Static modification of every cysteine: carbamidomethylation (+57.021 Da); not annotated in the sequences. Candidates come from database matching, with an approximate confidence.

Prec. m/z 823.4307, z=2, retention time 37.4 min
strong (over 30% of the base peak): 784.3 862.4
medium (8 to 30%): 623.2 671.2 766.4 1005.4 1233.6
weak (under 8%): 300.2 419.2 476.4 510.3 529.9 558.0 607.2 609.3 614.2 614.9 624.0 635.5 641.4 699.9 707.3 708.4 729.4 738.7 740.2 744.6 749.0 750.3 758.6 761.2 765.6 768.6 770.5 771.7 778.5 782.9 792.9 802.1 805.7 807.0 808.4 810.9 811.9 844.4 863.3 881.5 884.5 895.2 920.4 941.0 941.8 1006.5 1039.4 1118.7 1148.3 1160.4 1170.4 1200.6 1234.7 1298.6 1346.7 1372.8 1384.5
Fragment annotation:
mz,ion
476.4,y4
607.2,y5 +M
708.4,y6 +T
862.4,y8 +PG
1005.4,y9 +E[+14.0157]
1118.7,y10 +L
1233.6,y11 +D
641.4,b6
784.3,b7 +E[+14.0157]
881.5,b8 +P
1039.4,b10 +GT
844.4,y8-H2O
510.3,b5-H2O
623.2,b6-H2O
766.4,b7-H2O
624.0,b6-H2O 13C
863.3,y8 13C
1006.5,y9 13C
1234.7,y11 13C
Candidates:
#1 SVLIDLE[+14.0157]PGTMDSVR	fairly high
Modified residues: methylation on E7
Elemental formula: C70H120N18O25S
Calculated monoisotopic mass: 1644.8393 Da
Mass error: +4.6 ppm
Intensity explained: 71%
Backbone bonds with an ion: 8 of 14
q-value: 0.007
Species: Trypanosoma brucei
Observed mass: 1644.847 Da

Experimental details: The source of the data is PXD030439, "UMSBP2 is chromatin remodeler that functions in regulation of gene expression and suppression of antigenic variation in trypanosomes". The origin of the sample is Trypanosoma brucei. Digestion: trypsin. Acquisition details: instrument LTQ Orbitrap, fragmentation CID. The fragment scans are low resolution (about ±0.5 m/z).